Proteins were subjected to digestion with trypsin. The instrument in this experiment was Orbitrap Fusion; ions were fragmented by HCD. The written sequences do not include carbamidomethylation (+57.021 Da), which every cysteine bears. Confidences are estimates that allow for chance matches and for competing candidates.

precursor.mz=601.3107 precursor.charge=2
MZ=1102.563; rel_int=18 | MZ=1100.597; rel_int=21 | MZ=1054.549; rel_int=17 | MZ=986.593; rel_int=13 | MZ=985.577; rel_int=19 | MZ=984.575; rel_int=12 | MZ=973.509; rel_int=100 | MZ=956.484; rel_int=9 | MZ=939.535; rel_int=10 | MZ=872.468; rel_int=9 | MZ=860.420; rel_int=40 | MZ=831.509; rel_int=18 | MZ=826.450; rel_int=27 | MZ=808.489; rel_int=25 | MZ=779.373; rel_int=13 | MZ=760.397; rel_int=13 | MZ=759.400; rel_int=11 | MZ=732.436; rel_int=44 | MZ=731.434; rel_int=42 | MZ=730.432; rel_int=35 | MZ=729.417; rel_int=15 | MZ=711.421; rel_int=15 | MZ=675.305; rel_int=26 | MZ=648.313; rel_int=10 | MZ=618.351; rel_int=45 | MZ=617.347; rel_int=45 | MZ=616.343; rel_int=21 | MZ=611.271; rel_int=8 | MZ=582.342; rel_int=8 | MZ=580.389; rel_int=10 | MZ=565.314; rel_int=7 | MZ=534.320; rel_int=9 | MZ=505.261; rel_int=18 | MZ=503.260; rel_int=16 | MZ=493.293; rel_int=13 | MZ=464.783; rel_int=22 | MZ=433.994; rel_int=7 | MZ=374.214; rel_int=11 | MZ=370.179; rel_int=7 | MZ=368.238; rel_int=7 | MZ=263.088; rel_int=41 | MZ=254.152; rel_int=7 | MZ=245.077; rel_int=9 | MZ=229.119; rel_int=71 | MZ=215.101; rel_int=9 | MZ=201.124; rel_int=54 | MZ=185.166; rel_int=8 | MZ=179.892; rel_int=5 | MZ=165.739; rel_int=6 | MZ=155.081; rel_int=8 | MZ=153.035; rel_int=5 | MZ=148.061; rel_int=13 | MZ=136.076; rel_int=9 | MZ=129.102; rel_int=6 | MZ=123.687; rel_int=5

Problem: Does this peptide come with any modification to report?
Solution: No, nothing to report.

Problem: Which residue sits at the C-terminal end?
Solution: Glutamate [E].

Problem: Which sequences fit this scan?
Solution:
1. VELGKPIAMDE, probability 99%

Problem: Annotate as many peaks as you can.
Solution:
y1+	148.061
y2+	263.088
y6+	675.305
y8+	860.420
y9+	973.509
b2+	229.119
b8+	808.489
b9+	939.535
y2-H2O+	245.077
y9-NH3+	956.484
a2+	201.124

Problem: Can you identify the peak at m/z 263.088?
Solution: m/z 263.088 is y2+: the last 2 residues (DE), charge 1+.

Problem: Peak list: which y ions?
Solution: y1, y2, y6, y8 and y9.

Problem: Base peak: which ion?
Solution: The peak at m/z 973.509 comes from y9+, that is, the last 9 residues (LGKPIAMDE), charge 1+.